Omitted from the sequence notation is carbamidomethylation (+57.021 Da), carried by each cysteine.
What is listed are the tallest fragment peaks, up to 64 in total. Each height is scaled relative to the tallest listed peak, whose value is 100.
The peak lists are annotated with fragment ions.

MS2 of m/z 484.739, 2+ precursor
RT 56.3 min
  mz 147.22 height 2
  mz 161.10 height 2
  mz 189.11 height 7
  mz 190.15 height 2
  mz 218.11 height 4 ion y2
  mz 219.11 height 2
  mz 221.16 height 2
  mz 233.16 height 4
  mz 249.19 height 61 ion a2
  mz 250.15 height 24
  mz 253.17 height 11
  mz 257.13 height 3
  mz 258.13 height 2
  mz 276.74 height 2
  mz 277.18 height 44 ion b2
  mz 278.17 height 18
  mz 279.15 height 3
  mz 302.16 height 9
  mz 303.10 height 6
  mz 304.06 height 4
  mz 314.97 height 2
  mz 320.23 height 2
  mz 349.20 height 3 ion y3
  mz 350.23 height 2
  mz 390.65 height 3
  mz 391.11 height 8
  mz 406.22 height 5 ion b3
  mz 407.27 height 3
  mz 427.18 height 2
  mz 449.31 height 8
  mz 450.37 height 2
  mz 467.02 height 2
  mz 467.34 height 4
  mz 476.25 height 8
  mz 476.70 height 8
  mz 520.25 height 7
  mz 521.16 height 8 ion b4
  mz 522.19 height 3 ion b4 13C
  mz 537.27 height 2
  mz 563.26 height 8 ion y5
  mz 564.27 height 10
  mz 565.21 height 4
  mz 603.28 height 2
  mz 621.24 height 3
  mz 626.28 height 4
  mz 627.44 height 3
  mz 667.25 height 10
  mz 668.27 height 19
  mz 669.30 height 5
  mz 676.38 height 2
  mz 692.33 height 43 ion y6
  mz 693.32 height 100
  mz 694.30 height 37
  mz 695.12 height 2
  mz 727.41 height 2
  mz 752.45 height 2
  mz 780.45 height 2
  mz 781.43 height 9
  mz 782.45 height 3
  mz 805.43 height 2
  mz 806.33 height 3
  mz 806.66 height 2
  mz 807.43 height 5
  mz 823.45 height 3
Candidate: YLEDVMAK
Estimated confidence: firm
PTMs: none
Molecular formula: C43H69N9O14S
Calculated mass: 967.4685 Da
Matched intensity: 31%
Precursor neutral mass: 967.463 Da

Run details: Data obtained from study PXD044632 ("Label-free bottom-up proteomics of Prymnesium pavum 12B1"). Sample species: Prymnesium parvum. Sample details: strain: 12B1; material: lyophilized cell pellet; extract: tryptic peptides (urea/SDS lysate). Proteins were proteolysed with trypsin. How were the spectra acquired? On Orbitrap Fusion, using CID. Fragments were measured at unit resolution, so match them within 0.5 m/z.